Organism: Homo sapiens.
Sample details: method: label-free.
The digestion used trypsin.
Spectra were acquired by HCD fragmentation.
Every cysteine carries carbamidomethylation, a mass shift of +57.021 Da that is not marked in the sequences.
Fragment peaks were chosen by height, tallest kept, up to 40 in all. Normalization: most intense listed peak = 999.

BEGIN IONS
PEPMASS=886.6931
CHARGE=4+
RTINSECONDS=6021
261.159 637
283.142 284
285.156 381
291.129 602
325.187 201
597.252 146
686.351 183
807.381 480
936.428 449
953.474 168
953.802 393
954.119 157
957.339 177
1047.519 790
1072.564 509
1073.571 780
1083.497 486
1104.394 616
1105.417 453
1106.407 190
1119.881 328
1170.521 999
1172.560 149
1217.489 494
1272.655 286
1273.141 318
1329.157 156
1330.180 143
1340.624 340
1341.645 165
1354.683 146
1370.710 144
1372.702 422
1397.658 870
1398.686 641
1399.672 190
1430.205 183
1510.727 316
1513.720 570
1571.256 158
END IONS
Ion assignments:
807.381: y7
936.428: y8
1083.497: y9
1170.521: y10
1340.624: y12
1397.658: y13
1510.727: y14
Plausible peptides:
1. (+43.01)-GEEGHDPKEPEQLRKLFIGGLSFETTDDSLR (60%)
Measured neutral mass: 3542.743 Da